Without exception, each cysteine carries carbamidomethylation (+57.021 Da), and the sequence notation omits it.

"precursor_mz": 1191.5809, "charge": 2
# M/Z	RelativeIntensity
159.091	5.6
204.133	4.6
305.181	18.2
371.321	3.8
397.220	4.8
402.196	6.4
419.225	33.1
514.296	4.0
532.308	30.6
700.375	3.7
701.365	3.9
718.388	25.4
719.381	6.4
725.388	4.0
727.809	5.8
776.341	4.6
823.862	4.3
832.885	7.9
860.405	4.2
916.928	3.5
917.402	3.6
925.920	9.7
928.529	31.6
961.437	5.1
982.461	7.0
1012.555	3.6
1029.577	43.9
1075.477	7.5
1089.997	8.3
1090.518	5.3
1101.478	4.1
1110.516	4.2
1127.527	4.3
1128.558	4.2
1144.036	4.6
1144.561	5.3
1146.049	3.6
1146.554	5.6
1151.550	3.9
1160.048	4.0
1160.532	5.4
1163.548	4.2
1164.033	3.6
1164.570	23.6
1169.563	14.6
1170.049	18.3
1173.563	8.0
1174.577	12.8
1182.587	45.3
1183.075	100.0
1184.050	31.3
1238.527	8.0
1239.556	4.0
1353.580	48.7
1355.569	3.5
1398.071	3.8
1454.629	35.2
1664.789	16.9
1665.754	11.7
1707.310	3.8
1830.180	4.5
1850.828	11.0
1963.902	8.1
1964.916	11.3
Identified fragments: 1183.075 (prec-NH3++) | 1353.580 (b11) | 1182.587 (prec-H2O++) | 1029.577 (y9) | 1454.629 (b12) | 419.225 (y4) | 928.529 (y8) | 532.308 (y5) | 718.388 (y6) | 305.181 (y3) | 1664.789 (b14) | 1665.754 (y14-NH3) | 1964.916 (b16 isotope) | 1850.828 (b15) | 925.920 (b15++) | 1089.997 (b18++) | 1963.902 (b16) | 832.885 (b14++) | 1075.477 (b9) | 982.461 (b16++) | 402.196 (y4-NH3) | 727.809 (b12++) | 159.091 (immonium W) | 961.437 (b8) | 397.220 (PLW internal) | 776.341 (b13++) | 204.133 (y2) | 860.405 (b7) | 514.296 (y5-H2O) | 701.365 (y6-NH3) | 700.375 (b6) | 1012.555 (y9-NH3) | 917.402 (b15-NH3++) | 916.928 (b15-H2O++)
Sequences that fit: {"RLNQSTCTNYDTPLWLNTGK": 0.99}
Modifications: only the fixed ones | Formula: C102H160N30O34S | Mass error: +1.6 ppm | Explained intensity: 73% | Neutral mass: 2381.147 Da

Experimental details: Sample conditions: run type: standard. Fragmentation method: HCD. Sample: chemically synthesised peptides.